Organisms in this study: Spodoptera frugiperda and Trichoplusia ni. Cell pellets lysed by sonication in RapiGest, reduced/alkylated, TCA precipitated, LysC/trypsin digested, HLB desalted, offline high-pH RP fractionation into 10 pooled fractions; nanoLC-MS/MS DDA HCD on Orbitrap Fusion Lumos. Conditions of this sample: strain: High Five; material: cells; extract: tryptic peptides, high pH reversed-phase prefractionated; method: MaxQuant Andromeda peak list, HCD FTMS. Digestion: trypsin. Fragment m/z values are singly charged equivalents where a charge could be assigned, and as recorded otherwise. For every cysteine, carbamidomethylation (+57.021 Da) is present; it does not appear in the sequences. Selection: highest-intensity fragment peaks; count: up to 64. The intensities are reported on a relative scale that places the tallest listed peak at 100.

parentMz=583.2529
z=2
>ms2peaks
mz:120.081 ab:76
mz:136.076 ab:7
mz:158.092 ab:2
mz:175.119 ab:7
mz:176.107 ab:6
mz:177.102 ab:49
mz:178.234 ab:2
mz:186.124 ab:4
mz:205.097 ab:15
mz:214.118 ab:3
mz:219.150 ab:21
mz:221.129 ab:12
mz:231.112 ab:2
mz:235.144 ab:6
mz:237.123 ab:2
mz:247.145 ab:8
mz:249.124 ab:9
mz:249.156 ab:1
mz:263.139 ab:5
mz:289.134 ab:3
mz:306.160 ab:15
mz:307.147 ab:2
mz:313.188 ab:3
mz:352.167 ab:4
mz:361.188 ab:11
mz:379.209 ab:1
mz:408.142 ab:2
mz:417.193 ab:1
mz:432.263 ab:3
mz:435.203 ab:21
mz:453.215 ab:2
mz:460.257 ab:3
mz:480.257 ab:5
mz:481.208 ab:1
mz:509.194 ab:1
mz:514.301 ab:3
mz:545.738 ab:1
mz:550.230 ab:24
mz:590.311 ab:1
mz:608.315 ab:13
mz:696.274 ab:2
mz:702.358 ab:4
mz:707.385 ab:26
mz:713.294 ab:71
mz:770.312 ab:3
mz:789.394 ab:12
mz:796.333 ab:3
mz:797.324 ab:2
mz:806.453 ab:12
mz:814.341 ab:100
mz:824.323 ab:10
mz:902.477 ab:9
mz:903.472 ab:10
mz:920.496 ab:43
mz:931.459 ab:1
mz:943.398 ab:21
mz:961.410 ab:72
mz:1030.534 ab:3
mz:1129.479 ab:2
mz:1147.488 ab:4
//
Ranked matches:
#1 GFFTYDEMR	near certain
PTMs: none
Molecular formula: C53H72N12O16S
Calculated monoisotopic mass: 1164.4910 Da
Error: +0.2 ppm
Share of listed intensity explained: 68%
Bond coverage: 7 of 8
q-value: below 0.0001
Protein: Protein ABHD16A isoform X1 (LOC113499751, A0A7E5W6I0)
Species: Trichoplusia ni
Order not fixed by the main ion series: G1-F2
Interpreted peaks:
Imm-F	120.08
Imm-Y	136.08
y(1)-17	158.09
y(1)	175.12
a(2)	177.10
b(2)	205.10
FT-28 internal	221.13
FT-18 internal	231.11
FT internal	249.12
y(2)-17	289.13
y(2)	306.16
b(3)	352.17
YDE internal	408.14
y(3)-18	417.19
y(3)	435.20
b(4)	453.22
y(7)(2+)	481.21
y(8)-18(2+)	545.74
y(4)	550.23
y(5)	713.29
y(6)-18	796.33
y(6)	814.34
y(7)-18	943.40
y(7)	961.41